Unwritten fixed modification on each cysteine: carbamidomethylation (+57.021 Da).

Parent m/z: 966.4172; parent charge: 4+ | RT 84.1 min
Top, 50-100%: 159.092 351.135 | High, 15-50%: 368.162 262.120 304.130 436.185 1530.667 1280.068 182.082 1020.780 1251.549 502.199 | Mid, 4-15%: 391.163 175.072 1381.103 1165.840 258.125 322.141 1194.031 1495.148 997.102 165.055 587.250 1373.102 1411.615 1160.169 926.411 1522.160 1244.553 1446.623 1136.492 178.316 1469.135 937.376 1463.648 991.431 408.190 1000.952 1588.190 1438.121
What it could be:
* SSFNPAMSDPNRPPCRKNDDDSSFVDGTTNGGAWY, high
Mods: only the fixed ones; Chemical formula: C162H236N48O59S2; Mass error: +0.3 ppm; Intensity explained: 57%; Bond coverage: 8 of 34; Organism: Homo sapiens; Precursor neutral mass: 3861.640 Da; Order not shown by the fragments: P5-D9, P10-V25, G27-A33
What each peak is:
159.092	immonium W
175.072	b2
182.082	y1
258.125	int. AW
262.120	int. FN
304.130	b3-H2O
322.141	b3
368.162	y2
408.190	a4
436.185	b4
502.199	int. PAMSD
587.250	b6-NH3
926.411	y9
937.376	b9
1165.840	b33 3+
1411.615	b25 2+
1463.648	y26 2+
1469.135	b26 2+

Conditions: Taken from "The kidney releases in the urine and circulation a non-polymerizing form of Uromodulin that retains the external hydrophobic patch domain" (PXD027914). Derived from Homo sapiens. Experimental condition: method: Orbitrap Fusion Lumos, chymotrypsin digest, EThcD. Proteolytic enzyme: chymotrypsin. Ions fragmented via HCD.